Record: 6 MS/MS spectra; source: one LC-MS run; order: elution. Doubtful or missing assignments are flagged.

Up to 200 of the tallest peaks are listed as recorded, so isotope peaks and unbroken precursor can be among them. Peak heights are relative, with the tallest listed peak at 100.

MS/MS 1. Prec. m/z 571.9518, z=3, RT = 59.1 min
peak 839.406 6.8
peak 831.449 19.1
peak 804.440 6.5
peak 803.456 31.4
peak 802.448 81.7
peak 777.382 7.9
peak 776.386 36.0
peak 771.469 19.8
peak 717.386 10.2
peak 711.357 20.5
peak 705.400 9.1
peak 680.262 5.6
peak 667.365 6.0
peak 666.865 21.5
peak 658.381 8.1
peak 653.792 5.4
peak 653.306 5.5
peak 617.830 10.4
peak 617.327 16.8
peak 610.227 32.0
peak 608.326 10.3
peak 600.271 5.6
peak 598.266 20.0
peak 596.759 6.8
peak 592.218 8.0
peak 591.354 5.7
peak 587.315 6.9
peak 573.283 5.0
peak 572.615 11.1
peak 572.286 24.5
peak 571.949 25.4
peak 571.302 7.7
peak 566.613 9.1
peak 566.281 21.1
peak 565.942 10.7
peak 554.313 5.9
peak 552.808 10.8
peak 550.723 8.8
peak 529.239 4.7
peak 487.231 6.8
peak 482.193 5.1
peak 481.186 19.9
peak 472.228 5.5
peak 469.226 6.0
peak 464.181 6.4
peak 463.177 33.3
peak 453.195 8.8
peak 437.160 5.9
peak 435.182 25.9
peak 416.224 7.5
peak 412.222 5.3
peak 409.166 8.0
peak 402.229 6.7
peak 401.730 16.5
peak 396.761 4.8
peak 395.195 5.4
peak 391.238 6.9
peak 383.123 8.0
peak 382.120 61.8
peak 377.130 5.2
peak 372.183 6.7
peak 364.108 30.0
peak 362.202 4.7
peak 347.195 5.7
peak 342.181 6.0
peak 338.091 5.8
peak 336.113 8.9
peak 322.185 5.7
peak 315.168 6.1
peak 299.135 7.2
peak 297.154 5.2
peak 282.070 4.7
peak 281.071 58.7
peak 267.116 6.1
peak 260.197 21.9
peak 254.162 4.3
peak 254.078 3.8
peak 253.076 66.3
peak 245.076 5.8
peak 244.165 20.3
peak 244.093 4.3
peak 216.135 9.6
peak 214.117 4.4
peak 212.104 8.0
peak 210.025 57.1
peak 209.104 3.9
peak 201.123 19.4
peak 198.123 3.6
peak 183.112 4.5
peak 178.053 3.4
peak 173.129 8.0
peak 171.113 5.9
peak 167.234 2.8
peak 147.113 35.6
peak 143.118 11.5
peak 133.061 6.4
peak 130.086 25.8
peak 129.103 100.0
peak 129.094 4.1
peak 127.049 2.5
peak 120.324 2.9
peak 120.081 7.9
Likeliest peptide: C[Pyro-carbamidomethyl]HTVESSKPNSLMLK (favoured, 75%)
Peak labels: 129.103 y1-H2O, 802.448 y7, 253.076 a2, 382.120 b3, 281.071 b2, 147.113 y1, 463.177 b4-H2O, 610.227 b5, 803.456 y7 iso1, 364.108 b3-H2O, 130.086 y1-NH3, 571.949 parent+++, 572.286 parent+++ iso1, 260.197 y2, 666.865 y12++, 566.281 parent-NH3+++, 481.186 b4, 201.123 int. TV, 617.327 y11++, 401.730 y7++, 572.615 parent+++ iso2, 552.808 y10++, 565.942 parent-H2O+++, 617.830 y11++ iso1, 608.326 y11-H2O++, 717.386 y13++, 216.135 int. SK, 566.613 parent-NH3+++ iso1, 705.400 y6, 453.195 a4, 383.123 b3 iso1, 173.129 int. TV-CO, 212.104 int. PN, 592.218 b5-H2O, 299.135 int. PNS, 391.238 y3, 596.759 b11-H2O++, 402.229 y7++ iso1, 464.181 b4-H2O iso1, 315.168 int. NSL, 667.365 y12++ iso1, 591.354 y5, 653.306 b12-H2O++, 653.792 b12-NH3++, 412.222 int. PNSL, 297.154 int. NSL-H2O, 482.193 b4 iso1, 183.112 int. TV-H2O, 254.078 a2 iso1, 198.123 int. SK-H2O

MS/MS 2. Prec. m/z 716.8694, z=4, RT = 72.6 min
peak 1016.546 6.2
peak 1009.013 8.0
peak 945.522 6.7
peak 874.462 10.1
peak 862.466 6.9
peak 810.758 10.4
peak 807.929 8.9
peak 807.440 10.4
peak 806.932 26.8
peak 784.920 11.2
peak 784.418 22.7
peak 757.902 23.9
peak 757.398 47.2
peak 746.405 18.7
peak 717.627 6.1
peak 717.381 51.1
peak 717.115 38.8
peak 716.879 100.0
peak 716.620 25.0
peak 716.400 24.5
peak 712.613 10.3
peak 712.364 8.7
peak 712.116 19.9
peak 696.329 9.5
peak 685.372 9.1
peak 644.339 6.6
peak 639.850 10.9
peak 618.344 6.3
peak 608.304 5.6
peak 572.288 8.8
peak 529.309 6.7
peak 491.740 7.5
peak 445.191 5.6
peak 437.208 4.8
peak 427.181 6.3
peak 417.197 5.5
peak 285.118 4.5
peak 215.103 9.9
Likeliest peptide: LGYTHLYSSTQ[Deamidated]VSVRPLQHTQYER (uncertain, 50%); LGYTHLYSSTQVSVRPLQHTQYER with an M+1 precursor (outside chance, 35%)
Peak labels for the leading candidate: 757.398 y12++, 806.932 y13++, 757.902 y12++ iso1, 807.440 y13++ iso1, 810.758 y20+++, 712.613 parent-H2O++++ iso1, 696.329 y5, 685.372 b6, 572.288 b5, 712.364 parent-H2O++++, 1009.013 y17++, 862.466 y14-H2O++, 1016.546 b18++, 417.197 y6++

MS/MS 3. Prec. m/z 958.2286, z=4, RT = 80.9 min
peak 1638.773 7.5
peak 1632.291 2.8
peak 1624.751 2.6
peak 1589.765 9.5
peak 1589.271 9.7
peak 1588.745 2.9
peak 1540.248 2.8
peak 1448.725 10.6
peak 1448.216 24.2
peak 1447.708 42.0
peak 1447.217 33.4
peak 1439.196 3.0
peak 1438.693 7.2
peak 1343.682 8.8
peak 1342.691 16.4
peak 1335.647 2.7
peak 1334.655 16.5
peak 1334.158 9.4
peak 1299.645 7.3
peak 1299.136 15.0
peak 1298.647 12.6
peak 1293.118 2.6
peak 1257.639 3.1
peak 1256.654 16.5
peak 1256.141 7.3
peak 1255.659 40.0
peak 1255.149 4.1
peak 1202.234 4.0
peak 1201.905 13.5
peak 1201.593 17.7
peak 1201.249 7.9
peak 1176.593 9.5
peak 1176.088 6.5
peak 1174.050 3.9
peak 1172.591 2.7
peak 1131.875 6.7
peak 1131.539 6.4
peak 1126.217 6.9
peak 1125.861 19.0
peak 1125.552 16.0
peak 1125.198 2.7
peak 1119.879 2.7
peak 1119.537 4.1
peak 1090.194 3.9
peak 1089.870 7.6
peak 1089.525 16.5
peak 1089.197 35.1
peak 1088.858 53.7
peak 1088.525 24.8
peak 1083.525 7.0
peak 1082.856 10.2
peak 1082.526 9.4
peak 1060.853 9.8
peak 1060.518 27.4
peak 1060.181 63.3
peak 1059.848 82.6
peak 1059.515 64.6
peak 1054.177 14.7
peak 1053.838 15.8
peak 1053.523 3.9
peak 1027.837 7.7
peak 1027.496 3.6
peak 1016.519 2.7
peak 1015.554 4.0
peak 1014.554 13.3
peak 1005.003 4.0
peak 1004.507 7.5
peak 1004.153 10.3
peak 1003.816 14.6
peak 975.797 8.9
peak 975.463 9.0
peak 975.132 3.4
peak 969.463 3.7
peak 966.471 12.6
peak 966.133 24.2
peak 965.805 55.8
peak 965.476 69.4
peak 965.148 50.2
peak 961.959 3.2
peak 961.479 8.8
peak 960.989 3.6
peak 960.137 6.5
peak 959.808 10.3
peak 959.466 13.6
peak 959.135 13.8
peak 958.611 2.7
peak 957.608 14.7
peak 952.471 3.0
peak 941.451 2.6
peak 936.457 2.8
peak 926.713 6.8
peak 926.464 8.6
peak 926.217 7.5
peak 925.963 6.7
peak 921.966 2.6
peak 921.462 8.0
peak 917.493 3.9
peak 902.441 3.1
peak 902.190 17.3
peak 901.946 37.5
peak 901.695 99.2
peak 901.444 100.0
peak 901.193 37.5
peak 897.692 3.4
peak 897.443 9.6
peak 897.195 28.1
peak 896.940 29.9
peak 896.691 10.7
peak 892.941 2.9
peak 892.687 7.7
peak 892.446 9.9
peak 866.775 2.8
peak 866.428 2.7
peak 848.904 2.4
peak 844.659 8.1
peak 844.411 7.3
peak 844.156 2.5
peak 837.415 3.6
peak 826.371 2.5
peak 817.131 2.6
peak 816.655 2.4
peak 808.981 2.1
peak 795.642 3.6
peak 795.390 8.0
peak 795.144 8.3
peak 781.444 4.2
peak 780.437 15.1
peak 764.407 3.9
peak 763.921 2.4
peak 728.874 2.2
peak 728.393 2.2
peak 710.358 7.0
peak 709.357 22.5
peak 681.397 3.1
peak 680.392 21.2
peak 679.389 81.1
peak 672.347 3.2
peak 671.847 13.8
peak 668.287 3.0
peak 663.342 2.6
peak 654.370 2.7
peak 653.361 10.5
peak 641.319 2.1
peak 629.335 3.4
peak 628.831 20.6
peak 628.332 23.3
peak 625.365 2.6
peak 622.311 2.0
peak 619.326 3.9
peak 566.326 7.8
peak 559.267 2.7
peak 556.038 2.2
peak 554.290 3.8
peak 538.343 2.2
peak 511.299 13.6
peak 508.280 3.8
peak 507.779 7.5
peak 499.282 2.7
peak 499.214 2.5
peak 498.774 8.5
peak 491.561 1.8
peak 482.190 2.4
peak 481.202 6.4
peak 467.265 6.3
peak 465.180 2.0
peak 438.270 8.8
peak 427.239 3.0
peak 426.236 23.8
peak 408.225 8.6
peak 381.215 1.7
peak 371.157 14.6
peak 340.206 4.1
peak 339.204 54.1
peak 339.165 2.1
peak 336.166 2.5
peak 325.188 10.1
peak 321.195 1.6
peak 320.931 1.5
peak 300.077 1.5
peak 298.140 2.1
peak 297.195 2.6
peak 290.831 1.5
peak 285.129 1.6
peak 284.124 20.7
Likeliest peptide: GAVPIQSPADPEASGTTELSHEQALSPGSPHTPAPPAAR with an M+1 precursor (secure, 99%)
Monoisotopic mass: 3827.8715 Da
Bonds covered: 25 of 38
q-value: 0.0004
Peak labels: 901.444 y36++++ iso1, 901.695 y36++++ iso2, 1059.848 y32+++ iso1, 679.389 y7, 965.476 y29+++ iso1, 1059.515 y32+++, 1060.181 y32+++ iso2, 965.805 y29+++ iso2, 339.204 int. PIQ, 1088.858 y33+++ iso1, 965.148 y29+++, 1447.708 y29++ iso1, 1255.659 y13, 901.946 y36++++ iso3, 901.193 y36++++, 1089.197 y33+++ iso2, 1447.217 y29++, 1060.518 y32+++ iso3, 1088.525 y33+++, 966.133 y29+++ iso3, 1448.216 y29++ iso2, 426.236 int. PIQS, 628.332 y13++, 680.392 y7 iso1, 284.124 int. PAD, 628.831 y13++ iso1, 1201.593 y36+++ iso1, 1334.655 y27++ iso1, 1089.525 y33+++ iso3, 1256.654 y13 iso1, 1342.691 y14, 1125.552 y22++, 780.437 y8, 371.157 int. SPAD, 671.847 y14++, 511.299 y5, 1014.554 y10, 1298.647 y26++, 1448.725 y29++ iso3, 653.361 b7, 325.188 b4, 892.446 y18++, 1176.593 y23++ iso1, 1334.158 y27++, 438.270 b5, 926.464 y37++++ iso2, 498.774 y10-H2O++, 1201.249 y36+++, 566.326 b6, 926.217 y37++++ iso1, 1004.507 y20++, 507.779 y10++, 1438.693 y29-NH3++, 926.713 y37++++ iso3, 925.963 y37++++, 1176.088 y23++, 781.444 y8 iso1, 1255.149 y25++, 340.206 int. PIQ iso1, 1005.003 y20++ iso1, 1015.554 y10 iso1, 917.493 y9, 619.326 y13-H2O++, 508.280 y10++ iso1, 960.989 y19++, 629.335 y13++ iso2, 672.347 y14++ iso1, 681.397 y7 iso2, 1439.196 y29-NH3++ iso1, 427.239 int. PIQS iso1, 952.471 y19-NH3++, 892.941 y18++ iso1, 1588.745 y32++, 1632.291 y33++, 1540.248 y31++, 1016.519 b11-NH3, 654.370 b7 iso1, 297.195 a4, 625.365 a7, 663.342 y14-NH3++, 336.166 int. PHT, 763.921 y16++, 728.393 y15++, 339.165 int. PGSP, 298.140 int. PEA, 285.129 int. PAD iso1

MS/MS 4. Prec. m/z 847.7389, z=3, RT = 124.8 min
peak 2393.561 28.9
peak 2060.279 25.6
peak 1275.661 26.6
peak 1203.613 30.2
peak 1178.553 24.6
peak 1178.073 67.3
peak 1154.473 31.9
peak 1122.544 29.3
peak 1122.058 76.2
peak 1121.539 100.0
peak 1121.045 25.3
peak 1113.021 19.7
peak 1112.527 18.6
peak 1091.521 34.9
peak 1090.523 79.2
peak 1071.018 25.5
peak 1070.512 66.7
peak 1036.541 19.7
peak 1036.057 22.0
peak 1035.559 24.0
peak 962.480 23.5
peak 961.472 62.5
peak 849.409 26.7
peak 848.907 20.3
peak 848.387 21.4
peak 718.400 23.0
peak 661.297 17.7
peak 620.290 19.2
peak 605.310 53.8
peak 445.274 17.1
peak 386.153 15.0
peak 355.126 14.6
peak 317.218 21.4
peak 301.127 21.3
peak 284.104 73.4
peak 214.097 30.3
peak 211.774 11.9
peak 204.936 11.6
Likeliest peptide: WNTDNTLGTEIAIEDQIC[Carbamidomethyl]QGLK with a sodium ion in place of a proton (+21.982 Da); the site is not settled (probable, 90%)
Peak labels: 1090.523 y9, 284.104 b2-NH3, 1178.073 y21++, 1070.512 y19++, 961.472 y8, 605.310 y5, 1091.521 y9 iso1, 1154.473 b10, 1203.613 y10, 1071.018 y19++ iso1, 1121.045 y20++, 962.480 y8 iso1, 718.400 y6, 317.218 y3, 301.127 b2, 1113.021 y20-NH3++ iso1, 1112.527 y20-NH3++, 445.274 y4

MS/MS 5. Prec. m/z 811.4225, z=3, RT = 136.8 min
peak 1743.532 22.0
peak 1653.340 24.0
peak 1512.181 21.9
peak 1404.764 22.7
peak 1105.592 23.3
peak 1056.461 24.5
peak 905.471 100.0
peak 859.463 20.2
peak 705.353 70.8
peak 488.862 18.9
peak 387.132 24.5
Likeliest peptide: EATLLPEC[Carbamidomethyl]IDALTVSLESVQSR with an M+1 precursor (uncertain, 60%)
Peak labels: 905.471 y8, 705.353 y6, 387.132 int. PEC[Carbamidomethyl], 1105.592 y10

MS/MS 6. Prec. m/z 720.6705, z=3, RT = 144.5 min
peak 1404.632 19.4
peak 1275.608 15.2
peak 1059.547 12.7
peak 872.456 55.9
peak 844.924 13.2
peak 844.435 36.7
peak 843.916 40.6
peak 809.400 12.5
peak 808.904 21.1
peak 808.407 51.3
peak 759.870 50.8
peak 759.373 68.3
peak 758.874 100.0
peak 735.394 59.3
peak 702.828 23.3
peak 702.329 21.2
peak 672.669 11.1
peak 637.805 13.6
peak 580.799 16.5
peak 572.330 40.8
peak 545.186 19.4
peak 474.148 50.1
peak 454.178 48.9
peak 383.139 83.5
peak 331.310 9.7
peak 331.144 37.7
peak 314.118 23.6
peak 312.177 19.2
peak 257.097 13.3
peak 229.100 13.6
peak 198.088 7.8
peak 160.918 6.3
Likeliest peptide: C[Pyro-carbamidomethyl]LGC[Carbamidomethyl]AVIEDTWHYFLHR (favoured, 75%)
Peak labels: 758.874 y11++, 759.373 y11++ iso1, 735.394 y5, 872.456 y6, 808.407 y12++, 759.870 y11++ iso2, 474.148 b4, 572.330 y4, 843.916 y13++, 331.144 int. LGC[Carbamidomethyl], 314.118 b3, 702.828 y10++ iso1, 702.329 y10++, 808.904 y12++ iso1, 545.186 b5, 312.177 y2, 229.100 a2, 637.805 y9++, 257.097 b2, 809.400 y12++ iso2

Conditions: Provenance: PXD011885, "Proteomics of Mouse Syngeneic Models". Species of origin: Mus musculus. Recorded for this sample: strain: RENCA; tumor type: renal cancer; extract: membrane-enriched fraction. The enzyme used for digestion was trypsin. Acquired on Q Exactive with HCD.